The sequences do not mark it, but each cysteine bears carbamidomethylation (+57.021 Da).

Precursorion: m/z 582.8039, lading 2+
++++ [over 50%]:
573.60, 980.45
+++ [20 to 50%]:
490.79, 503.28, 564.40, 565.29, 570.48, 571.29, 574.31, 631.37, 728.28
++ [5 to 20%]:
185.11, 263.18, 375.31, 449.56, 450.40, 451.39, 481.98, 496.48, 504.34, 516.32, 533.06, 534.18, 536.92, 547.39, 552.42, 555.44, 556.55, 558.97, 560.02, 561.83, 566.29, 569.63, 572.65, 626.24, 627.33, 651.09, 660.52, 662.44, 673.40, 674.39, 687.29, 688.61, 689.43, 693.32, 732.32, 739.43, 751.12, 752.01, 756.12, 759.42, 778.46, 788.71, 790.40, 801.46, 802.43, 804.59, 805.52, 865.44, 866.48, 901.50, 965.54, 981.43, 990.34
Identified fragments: 375.31 is y3 +SLR; 503.28 is y4 +Q; 631.37 is y5 +Q; 778.46 is y6 +F; 865.44 is y7 +S; 980.45 is y8 +N[Deamidated]; 490.79 is y8 2+; 547.39 is y9 2+ +I; 185.11 is b2 +AI; 534.18 is b5 +N[Deamidated]SF; 662.44 is b6 +Q; 790.40 is b7 +Q; 516.32 is b5-H2O; 573.60 is precursor-H2O 2+; 866.48 is y7 isotope; 981.43 is y8 isotope
Peptide matches:
1. AIN[Deamidated]SFQQSLR | 98%
Mods: deamidation on N3
Chemical formula: C50H81N15O17
Calculated mass: 1163.5935 Da
Precursor mass error: -0.2 ppm
Explained intensity: 40%
Bonds covered: 7 of 9
Precursor neutral mass: 1163.593 Da
Order not fixed by the main ion series: S8-R10

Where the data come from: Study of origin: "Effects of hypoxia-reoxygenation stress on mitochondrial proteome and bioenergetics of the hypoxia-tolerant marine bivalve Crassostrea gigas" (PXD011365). Organism: Magallana gigas. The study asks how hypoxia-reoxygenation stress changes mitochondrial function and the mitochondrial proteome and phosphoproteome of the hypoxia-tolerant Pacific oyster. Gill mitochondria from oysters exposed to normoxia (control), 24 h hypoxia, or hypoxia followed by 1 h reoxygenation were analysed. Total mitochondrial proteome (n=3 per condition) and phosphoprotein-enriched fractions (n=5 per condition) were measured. Conditions of this sample: material: gill mitochondria; extract: phosphoprotein-enriched mitochondrial proteins. Enzyme used for proteolysis: trypsin. Fragmented by CID. Fragments were measured at unit resolution, so match them within 0.5 m/z.